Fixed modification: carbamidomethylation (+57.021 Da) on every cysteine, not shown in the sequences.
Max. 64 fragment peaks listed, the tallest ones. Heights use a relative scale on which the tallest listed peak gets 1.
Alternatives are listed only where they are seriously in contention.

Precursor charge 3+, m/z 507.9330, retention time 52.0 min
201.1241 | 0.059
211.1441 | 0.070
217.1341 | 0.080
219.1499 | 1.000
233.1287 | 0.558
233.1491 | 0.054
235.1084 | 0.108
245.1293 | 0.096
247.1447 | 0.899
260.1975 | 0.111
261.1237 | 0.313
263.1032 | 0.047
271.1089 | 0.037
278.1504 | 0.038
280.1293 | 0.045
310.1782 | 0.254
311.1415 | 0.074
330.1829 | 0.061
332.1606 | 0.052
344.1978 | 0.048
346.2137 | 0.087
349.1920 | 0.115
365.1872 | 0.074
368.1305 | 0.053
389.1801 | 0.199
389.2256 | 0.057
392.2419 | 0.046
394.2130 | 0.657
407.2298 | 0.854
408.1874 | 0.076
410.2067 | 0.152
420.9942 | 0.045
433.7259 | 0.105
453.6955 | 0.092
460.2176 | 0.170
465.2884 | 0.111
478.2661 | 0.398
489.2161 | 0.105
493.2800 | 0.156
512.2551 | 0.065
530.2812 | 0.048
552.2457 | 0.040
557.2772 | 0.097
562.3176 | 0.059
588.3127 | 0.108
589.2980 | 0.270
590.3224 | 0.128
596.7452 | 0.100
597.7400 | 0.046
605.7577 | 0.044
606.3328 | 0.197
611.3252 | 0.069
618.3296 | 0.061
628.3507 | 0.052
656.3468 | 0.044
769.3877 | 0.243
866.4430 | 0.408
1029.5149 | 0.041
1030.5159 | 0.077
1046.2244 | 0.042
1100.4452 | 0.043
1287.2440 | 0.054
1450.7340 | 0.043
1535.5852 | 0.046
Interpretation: FVFVYPYQAPYK
Match confidence: 99%
Mods: none; Chemical formula: C79H104N14O17; Backbone bonds with an ion: 9 of 11; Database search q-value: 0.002; Protein: Arylphorin-like (LOC113516215, A0ABM3N0F0); Taxon: Galleria mellonella; Observed mass: 1520.777 Da; Cleavage: one end was not made by the enzyme; Order taken from the database: F1-V2, Y11-K12
Annotated peaks:
219.1499,a2
233.1287,int YP-CO
247.1447,b2
261.1237,int YP
310.1782,y2
332.1606,int APY
346.2137,int VFV
389.1801,int PYQ
394.2130,b3
407.2298,y3
410.2067,int FVY
433.7259,y7^2
460.2176,int PYQA
465.2884,a4
478.2661,y4
493.2800,b4
552.2457,int YPYQ
557.2772,int PYQAP
589.2980,y5-NH3
606.3328,y5
628.3507,a5
656.3468,b5
769.3877,y6
866.4430,y7
1029.5149,y8

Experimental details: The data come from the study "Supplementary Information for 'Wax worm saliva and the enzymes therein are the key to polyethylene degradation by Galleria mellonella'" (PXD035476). Source organism: Galleria mellonella. The sample: material: saliva; time: larva; medium: beeswax. The sample was digested using trypsin. Instrument: Q Exactive HF.